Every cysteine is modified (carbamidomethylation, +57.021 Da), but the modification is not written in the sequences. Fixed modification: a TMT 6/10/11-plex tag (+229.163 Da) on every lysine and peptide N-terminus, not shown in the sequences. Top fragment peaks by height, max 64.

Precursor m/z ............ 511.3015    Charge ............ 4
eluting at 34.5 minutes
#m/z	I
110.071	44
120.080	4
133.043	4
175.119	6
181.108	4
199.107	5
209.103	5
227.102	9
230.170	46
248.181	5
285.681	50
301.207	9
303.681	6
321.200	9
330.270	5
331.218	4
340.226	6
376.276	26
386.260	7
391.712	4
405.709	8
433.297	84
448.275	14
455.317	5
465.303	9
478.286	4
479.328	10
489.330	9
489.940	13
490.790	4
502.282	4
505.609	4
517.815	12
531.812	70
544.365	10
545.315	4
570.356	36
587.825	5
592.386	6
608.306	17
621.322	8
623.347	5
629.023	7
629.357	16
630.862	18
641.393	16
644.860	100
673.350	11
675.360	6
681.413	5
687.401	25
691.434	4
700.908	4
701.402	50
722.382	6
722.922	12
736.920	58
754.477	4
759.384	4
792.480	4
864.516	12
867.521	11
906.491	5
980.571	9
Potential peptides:
  AFCPKPEIAHGK (secure)
Monoisotopic mass: 2041.1751 Da
Precursor error: +0.9 ppm
Matched intensity: 70%
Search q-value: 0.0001
Protein: Sushi domain-containing protein (A0ABI7W889)
Organism: Felis catus
Measured neutral mass: 2041.177 Da
Order taken from the database: P4-K5, P6-E7
Assignments: 110.071 is imm(H) | 120.080 is imm(F) | 133.043 is imm(C(cam)) | 181.108 is int. AH-CO | 199.107 is int. PE-CO | 209.103 is int. AH | 227.102 is int. PE | 230.170 is intact tag | 285.681 is y3^2+ | 301.207 is b1 | 321.200 is y4^2+ | 376.276 is y1 | 433.297 is y2 | 448.275 is b2 | 455.317 is int. PK | 490.790 is y7^2+ | 531.812 is b5^2+ | 570.356 is y3 | 608.306 is b3 | 641.393 is y4 | 644.860 is b7^2+ | 681.413 is int. PKPE | 701.402 is b8^2+ | 736.920 is b9^2+ | 754.477 is y5 | 980.571 is y7

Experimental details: The sample was taken from Felis catus. Recorded for this sample: material: kidney medulla. The proteins had been digested by trypsin. The mass spectrometer was Orbitrap Fusion Lumos.